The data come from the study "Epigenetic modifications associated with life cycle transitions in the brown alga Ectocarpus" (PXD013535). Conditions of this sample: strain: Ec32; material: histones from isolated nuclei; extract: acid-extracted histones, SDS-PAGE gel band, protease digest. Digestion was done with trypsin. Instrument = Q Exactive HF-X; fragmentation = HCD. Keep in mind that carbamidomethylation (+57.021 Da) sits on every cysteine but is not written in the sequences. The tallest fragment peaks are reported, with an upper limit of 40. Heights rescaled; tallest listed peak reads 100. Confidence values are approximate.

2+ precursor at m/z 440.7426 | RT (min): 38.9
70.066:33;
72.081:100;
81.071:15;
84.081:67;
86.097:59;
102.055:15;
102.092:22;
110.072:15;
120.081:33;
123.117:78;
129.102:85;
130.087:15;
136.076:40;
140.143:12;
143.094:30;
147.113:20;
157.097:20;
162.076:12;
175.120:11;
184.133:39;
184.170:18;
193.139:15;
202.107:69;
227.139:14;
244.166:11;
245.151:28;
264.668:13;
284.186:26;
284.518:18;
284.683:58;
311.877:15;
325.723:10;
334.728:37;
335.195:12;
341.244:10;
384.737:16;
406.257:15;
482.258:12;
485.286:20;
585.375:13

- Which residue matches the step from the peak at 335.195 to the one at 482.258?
  They sit 147.063 apart, and that matches phenylalanine (F) (residue mass 147.068).

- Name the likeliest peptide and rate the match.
    VGEIFTSK - 0.99

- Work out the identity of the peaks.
  immonium V	72.081
immonium K-NH3	84.081
immonium L/I	86.097
immonium E	102.055
immonium F	120.081
a(2)	129.102
y(1)-NH3	130.087
y(1)	147.113
b(2)	157.097
y(3)	335.195
y(4)	482.258